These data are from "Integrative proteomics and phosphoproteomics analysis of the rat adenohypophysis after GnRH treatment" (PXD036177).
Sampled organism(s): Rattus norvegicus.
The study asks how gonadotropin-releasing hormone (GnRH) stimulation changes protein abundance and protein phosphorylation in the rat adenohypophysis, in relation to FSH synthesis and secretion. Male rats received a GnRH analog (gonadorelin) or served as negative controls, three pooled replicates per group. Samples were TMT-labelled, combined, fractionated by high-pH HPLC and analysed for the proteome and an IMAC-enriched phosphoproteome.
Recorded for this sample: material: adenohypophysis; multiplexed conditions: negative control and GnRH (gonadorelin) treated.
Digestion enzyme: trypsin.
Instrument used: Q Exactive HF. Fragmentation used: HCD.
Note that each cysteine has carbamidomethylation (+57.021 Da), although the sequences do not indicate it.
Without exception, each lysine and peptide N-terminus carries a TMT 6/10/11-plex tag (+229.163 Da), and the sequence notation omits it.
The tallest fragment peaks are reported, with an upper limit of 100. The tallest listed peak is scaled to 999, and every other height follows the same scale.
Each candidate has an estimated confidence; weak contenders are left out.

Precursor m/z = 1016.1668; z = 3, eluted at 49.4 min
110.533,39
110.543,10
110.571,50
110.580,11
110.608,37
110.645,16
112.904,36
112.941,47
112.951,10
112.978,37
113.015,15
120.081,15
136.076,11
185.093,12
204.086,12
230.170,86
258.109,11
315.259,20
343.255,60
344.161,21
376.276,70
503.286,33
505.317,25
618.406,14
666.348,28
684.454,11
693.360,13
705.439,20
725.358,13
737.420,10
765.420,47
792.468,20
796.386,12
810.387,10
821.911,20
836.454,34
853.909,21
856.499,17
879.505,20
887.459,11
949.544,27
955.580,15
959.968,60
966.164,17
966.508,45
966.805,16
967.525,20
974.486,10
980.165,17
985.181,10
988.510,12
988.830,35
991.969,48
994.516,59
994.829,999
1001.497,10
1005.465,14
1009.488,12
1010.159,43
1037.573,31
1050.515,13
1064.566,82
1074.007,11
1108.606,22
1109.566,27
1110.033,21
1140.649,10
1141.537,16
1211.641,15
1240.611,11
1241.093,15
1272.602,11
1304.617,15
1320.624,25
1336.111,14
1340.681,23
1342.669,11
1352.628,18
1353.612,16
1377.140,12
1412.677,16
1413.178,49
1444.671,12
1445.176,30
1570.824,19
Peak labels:
mz,ion
376.28,y1
505.32,y2
618.41,y3
705.44,y4
792.47,y5
879.51,y6
1037.57,y8
1108.61,y9
853.91,y14^2+
991.97,y16^2+
1141.54,y19^2+
1272.60,y21^2+
1352.63,y22^2+
343.26,b1
503.29,b2
666.35,b3
765.42,b4
836.45,b5
949.54,b6
1064.57,b7
1211.64,b8
1340.68,b9
821.91,y14-CH4SO^2+
959.97,y16-CH4SO^2+
1240.61,y21-CH4SO^2+
1320.62,y22-CH4SO^2+
315.26,a1
737.42,a4
994.83,parent-CH4SO^3+
1010.16,parent-H2O^3+
120.08,imm F
136.08,imm Y
230.17,whole tag
Match: LCYVALDFEQEM[+15.9949]ATAASSSSLEK with a sodium ion in place of a proton (+21.982 Da) (unlocalised) [0.90]